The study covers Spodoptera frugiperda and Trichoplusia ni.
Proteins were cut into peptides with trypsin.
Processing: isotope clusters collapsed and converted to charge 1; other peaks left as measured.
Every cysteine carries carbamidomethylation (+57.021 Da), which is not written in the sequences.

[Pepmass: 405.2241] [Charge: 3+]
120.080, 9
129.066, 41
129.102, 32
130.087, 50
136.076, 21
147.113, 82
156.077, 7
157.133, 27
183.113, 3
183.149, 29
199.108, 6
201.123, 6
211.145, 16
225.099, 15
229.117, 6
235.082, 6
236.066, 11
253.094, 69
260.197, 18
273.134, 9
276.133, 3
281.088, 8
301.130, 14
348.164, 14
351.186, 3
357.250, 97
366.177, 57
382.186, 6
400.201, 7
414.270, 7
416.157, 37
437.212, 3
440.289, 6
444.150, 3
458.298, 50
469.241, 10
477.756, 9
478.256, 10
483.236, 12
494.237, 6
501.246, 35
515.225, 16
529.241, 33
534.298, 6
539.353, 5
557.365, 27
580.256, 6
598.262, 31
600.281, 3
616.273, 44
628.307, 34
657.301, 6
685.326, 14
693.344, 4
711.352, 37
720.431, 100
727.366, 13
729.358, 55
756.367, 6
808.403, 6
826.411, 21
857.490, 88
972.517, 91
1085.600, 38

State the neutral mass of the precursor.
Take the m/z, subtract 1.00728, multiply what remains by 3, and you get 1212.650 Da.

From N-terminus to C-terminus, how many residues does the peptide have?
The peptide has 11 residues.

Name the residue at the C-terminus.
Lysine (K).

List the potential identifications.
GAIDHYVTPIK
Estimated confidence: very high

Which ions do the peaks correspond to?
147.11 [y1]; 260.20 [y2]; 357.25 [y3]; 458.30 [y4]; 557.37 [y5]; 720.43 [y6]; 857.49 [y7]; 972.52 [y8]; 1085.60 [y9]; 129.07 [b2]; 494.24 [b5]; 657.30 [b6]; 756.37 [b7]; 129.10 [y1-H2O]; 130.09 [y1-NH3]; 440.29 [y4-H2O]; 539.35 [y5-H2O]; 477.76 [y8-H2O++]; 534.30 [y9-H2O++]; 183.11 [internal VT-H2O]; 183.15 [internal PI-CO]; 199.11 [internal TP]; 201.12 [internal VT]; 211.15 [internal PI]; 225.10 [internal DH-CO]; 229.12 [internal ID]; 253.09 [internal DH]; 273.13 [internal HY-CO]; 301.13 [internal HY]; 366.18 [internal IDH]; 400.20 [internal HYV]; 416.16 [internal DHY]; 437.21 [internal AIDH]; 501.25 [internal HYVT]; 515.23 [internal DHYV]; 529.24 [internal IDHY]; 136.08 [immonium Y]; 478.26 [y8-H2O++ isotope]